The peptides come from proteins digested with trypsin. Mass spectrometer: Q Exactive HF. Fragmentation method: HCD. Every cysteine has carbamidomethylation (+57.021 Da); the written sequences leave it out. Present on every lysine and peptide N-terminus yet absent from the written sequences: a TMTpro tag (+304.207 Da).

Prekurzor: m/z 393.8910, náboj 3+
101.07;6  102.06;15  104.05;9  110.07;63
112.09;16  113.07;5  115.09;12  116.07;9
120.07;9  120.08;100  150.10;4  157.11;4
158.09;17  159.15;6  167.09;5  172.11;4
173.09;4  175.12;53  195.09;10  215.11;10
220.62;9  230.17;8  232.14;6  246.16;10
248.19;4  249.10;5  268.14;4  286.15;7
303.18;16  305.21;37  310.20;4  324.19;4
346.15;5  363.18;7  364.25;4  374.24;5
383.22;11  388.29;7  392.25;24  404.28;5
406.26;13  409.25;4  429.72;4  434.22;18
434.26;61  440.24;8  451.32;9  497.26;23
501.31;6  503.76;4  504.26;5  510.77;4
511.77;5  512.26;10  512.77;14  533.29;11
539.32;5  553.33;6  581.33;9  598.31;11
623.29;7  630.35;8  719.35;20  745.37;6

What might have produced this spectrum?
1. RGEVAMGR (confidence 99%)

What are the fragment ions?
175.12: y1 | 305.21: tag ion | 719.35: y7 | 434.22: y4 | 158.09: y1-NH3 | 112.09: imm(R-NH3) | 102.06: imm(E) | 533.29: y5 | 215.11: y2-NH3 | 104.05: imm(M) | 630.35: b3-NH3 | 363.18: y3 | 232.14: y2 | 501.31: b2-NH3 | 346.15: y3-NH3 | 324.19: b3^2 | 157.11: y1-H2O | 409.25: b5^2

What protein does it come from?
ABC transporter G family member 36 (ABCG36, Q9XIE2), residues 832 to 839 (shared; other genes: 1).